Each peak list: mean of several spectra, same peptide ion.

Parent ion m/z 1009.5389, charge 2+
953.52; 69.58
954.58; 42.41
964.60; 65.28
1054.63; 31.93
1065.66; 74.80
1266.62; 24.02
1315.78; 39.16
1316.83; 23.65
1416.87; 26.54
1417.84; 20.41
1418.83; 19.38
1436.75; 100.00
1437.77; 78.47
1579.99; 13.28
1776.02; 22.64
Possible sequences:
#1 SHTLYTHITPDAVPQLPK: 90%
Elemental formula: C92H144N24O27
Intensity explained: 97%
Bonds covered: 7 of 17
Stretches of unproven order: S1-L4, H7-I8, P10-D11, A12-V13, P14-K18
Explained peaks:
953.52; 69.58 b8+
954.58; 42.41 b8+ M+1
964.60; 65.28 y9+
1054.63; 31.93 b9+
1065.66; 74.80 y10+
1266.62; 24.02 b11+
1315.78; 39.16 y12+
1316.83; 23.65 y12+ M+1
1416.87; 26.54 y13+
1417.84; 20.41 y13+ M+1
1418.83; 19.38 none
1436.75; 100.00 b13+
1437.77; 78.47 b13+ M+1
1579.99; 13.28 y14+
1776.02; 22.64 y16-H2O+

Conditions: Species sampled: Plasmodium falciparum. Fragmentation was done with CID. MS2 resolution: low (0.5 m/z tolerance).